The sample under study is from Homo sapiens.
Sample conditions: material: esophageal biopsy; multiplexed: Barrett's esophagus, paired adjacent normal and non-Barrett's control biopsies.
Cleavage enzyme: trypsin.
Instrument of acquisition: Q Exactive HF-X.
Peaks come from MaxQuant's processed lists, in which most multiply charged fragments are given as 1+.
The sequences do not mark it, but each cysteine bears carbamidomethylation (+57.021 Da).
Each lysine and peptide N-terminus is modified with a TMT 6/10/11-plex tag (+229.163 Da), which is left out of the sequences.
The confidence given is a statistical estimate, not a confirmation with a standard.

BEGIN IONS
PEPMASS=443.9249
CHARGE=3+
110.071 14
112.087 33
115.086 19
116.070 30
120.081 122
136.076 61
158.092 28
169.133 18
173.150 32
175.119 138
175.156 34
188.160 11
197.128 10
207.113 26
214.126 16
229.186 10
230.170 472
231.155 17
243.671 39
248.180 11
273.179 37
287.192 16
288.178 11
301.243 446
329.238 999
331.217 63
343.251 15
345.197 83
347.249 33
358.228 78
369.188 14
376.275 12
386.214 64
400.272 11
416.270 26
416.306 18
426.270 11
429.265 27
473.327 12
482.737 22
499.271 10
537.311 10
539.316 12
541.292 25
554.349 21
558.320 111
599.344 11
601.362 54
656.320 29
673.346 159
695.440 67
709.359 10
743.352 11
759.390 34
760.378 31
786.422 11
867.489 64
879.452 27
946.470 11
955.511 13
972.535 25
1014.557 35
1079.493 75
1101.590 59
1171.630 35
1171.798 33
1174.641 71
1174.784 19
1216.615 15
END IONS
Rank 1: GAPVSFRPGGR
Est. probability: 0.99
Modifications: only the fixed ones
Chemical formula: C56[13C]4H97N18[15N]O15
Monoisotopic mass: 1328.7516 Da
Error: +0.9 ppm
Matched intensity: 27%
Bonds covered: 6 of 10
Protein match: Nucleolar MIF4G domain-containing protein 1 (NOM1, Q5C9Z4)
Residues: 69-79
Organism: Homo sapiens
Measured neutral mass: 1328.753 Da
Order not shown by the fragments: P3-V4, F6-R7, P8-G10
Identified fragments: 112.087 is Imm-R-NH3, 120.081 is Imm-F, 158.092 is y1-NH3, 175.119 is y1, 230.170 is tag ion, 287.192 is b1, 345.197 is y6++, 358.228 is b2, 369.188 is y4-NH3, 386.214 is y4, 554.349 is b4, 759.390 is y7-NH3, 955.511 is y9-NH3, 972.535 is y9